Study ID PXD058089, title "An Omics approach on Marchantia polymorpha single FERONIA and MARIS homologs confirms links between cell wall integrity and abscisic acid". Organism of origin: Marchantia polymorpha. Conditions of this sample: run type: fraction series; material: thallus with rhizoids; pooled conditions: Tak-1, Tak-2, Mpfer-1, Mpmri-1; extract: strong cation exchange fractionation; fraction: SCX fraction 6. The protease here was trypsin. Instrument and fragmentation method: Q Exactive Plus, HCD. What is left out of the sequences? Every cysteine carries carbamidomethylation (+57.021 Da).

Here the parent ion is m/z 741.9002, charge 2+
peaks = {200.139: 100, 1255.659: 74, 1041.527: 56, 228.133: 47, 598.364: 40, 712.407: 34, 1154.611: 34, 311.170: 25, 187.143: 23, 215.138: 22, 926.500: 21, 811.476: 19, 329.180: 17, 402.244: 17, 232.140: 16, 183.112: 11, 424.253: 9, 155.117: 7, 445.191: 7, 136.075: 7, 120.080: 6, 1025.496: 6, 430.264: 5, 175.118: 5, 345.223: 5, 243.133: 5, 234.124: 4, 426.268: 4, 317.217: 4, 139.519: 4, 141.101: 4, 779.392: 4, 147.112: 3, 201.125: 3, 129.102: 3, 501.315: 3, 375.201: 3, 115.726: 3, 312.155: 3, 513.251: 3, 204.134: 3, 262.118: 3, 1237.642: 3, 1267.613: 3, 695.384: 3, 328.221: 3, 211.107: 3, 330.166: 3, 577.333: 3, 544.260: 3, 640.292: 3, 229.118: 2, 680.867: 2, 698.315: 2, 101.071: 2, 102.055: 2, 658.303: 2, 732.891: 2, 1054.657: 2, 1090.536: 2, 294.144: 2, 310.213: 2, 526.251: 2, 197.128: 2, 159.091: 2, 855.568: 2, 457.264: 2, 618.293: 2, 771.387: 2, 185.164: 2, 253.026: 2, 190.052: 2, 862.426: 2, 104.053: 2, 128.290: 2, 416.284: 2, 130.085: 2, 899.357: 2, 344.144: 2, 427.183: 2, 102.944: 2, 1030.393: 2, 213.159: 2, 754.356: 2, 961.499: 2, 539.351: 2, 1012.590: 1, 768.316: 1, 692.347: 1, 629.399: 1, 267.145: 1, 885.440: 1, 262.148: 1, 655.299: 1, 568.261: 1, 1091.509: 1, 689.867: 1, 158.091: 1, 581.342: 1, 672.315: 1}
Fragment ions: y1-NH3 at 158.091 | y1 at 175.118 | internal-IT-CO at 187.143 | internal-PV at 197.128 | a2 at 200.139 | b2-NH3 at 211.107 | internal-IT at 215.138 | b2 at 228.133 | internal-LD at 229.118 | y2 at 232.140 | internal-ITL-H2O at 310.213 | b3-H2O at 311.170 | b3-NH3 at 312.155 | internal-ITL at 328.221 | b3 at 329.180 | internal-TLD at 330.166 | internal-LDD at 344.144 | y3 at 345.223 | y4 at 402.244 | b4-H2O at 424.253 | internal-TLDD at 445.191 | y5 at 501.315 | y6-NH3 at 581.342 | y6 at 598.364 | b6 at 672.315 | y7-NH3 at 695.384 | y7 at 712.407 | prec-H2O^2+ at 732.891 | b7-NH3 at 754.356 | b7 at 771.387 | y8 at 811.476 | y9 at 926.500 | y10 at 1041.527 | y11 at 1154.611 | y12-H2O at 1237.642 | y12 at 1255.659
Candidates:
1. NITLDDVNPVGLGR: 0.99
Intensity explained: 78% | Order not fixed by the main ion series: N1-I2